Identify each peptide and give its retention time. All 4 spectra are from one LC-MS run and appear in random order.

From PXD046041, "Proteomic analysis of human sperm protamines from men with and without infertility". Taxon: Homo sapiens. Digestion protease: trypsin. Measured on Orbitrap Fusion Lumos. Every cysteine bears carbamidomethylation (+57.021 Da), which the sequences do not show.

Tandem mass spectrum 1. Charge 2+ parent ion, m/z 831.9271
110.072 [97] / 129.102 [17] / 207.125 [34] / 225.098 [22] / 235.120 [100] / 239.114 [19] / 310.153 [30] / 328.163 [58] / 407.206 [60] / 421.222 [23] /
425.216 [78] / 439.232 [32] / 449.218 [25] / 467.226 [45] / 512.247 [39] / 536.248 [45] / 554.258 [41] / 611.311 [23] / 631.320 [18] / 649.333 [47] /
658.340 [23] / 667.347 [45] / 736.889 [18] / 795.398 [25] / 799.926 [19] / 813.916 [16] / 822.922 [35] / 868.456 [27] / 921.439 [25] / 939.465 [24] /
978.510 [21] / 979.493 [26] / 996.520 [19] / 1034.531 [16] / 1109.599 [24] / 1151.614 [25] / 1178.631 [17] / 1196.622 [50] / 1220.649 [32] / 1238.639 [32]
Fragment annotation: [(328.163, "y3"), (425.216, "y4"), (512.247, "y5"), (611.311, "y6"), (868.456, "y9"), (996.520, "y10"), (1109.599, "y11"), (1196.622, "y12"), (467.226, "b4"), (554.258, "b5"), (667.347, "b6"), (795.398, "b7"), (939.465, "b9"), (1151.614, "b11"), (1238.639, "b12"), (736.889, "b14²⁺"), (310.153, "y3-H2O"), (407.206, "y4-H2O"), (978.510, "y10-H2O"), (979.493, "y10-NH3"), (1178.631, "y12-H2O"), (658.340, "y13-H2O²⁺"), (449.218, "b4-H2O"), (536.248, "b5-H2O"), (649.333, "b6-H2O"), (921.439, "b9-H2O"), (1034.531, "b10-H2O"), (1220.649, "b12-H2O"), (439.232, "a4"), (822.922, "parent-H2O²⁺"), (207.125, "int(PH-CO)"), (225.098, "int(HS)"), (235.120, "int(PH)"), (239.114, "int(HT)"), (421.222, "int(VSPH)"), (110.072, "immonium H")]
Proposed peptide: ESIHSIQGSIVSPHTA [very high]
RT: 17.9 min

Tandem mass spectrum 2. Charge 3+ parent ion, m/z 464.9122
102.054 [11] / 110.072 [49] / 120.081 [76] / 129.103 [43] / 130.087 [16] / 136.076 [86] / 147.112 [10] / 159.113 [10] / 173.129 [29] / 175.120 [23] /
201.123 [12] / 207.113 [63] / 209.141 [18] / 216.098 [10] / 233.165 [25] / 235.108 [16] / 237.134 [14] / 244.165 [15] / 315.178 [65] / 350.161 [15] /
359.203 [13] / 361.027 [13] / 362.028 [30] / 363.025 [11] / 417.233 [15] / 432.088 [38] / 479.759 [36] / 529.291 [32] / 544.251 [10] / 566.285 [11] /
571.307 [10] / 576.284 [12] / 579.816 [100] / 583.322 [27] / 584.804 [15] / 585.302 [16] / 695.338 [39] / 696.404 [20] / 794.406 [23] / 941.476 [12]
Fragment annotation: [(175.120, "y1"), (359.203, "y3"), (315.178, "y6²⁺"), (479.759, "y9²⁺"), (529.291, "y10²⁺"), (579.816, "y11²⁺"), (235.108, "b2"), (941.476, "y9-NH3"), (571.307, "y11-NH3²⁺"), (207.113, "a2"), (173.129, "int(TV-CO)"), (201.123, "int(TV)"), (136.076, "immonium Y")]
Proposed peptide: AYTVTLDGRGPSR [very high]
RT: 16.0 min

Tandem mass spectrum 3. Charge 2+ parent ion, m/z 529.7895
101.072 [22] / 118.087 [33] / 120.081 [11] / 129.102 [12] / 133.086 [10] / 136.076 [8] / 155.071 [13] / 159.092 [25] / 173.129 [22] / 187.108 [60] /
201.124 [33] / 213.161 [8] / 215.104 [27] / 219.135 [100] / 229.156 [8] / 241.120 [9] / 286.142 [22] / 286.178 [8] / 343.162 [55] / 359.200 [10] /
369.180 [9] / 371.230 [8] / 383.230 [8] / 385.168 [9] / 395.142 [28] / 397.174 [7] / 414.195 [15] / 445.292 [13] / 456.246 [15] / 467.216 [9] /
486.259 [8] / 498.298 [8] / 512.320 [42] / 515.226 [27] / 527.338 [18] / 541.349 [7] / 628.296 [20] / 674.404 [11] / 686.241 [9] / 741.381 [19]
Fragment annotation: [(118.087, "y1"), (219.135, "y2"), (215.104, "b2"), (343.162, "b3"), (456.246, "b4"), (628.296, "b6"), (741.381, "b7"), (201.124, "y2-H2O"), (187.108, "a2"), (213.161, "int(IV)"), (286.142, "int(IGD)"), (101.072, "immonium Q")]
Proposed peptide: DVQIGDIVTV [very high]
RT: 24.1 min

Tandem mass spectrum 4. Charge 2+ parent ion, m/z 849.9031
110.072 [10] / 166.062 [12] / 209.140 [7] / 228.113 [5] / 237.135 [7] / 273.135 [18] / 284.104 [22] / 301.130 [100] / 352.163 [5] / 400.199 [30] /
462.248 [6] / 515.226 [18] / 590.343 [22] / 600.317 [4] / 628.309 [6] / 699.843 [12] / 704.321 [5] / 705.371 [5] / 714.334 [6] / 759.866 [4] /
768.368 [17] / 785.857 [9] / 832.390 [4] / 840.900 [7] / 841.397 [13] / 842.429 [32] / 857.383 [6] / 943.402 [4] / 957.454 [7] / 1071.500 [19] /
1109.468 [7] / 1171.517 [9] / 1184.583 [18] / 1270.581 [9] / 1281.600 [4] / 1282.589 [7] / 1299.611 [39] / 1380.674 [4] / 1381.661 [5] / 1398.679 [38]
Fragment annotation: [(590.343, "y4"), (705.371, "y5"), (842.429, "y6"), (957.454, "y7"), (1071.500, "y8"), (1184.583, "y9"), (1299.611, "y10"), (1398.679, "y11"), (699.843, "y11²⁺"), (768.368, "y12²⁺"), (301.130, "b2"), (400.199, "b3"), (515.226, "b4"), (628.309, "b5"), (857.383, "b7"), (1109.468, "b9"), (1281.600, "y10-H2O"), (1282.589, "y10-NH3"), (1380.674, "y11-H2O"), (1381.661, "y11-NH3"), (759.866, "y12-NH3²⁺"), (273.135, "a2"), (600.317, "a5"), (840.900, "parent-H2O²⁺"), (841.397, "parent-NH3²⁺"), (209.140, "int(HV-CO)"), (237.135, "int(HV)"), (352.163, "int(HVD)"), (110.072, "immonium H")]
Proposed peptide: YHVDINDHDWTRK [very high]
RT: 16.3 min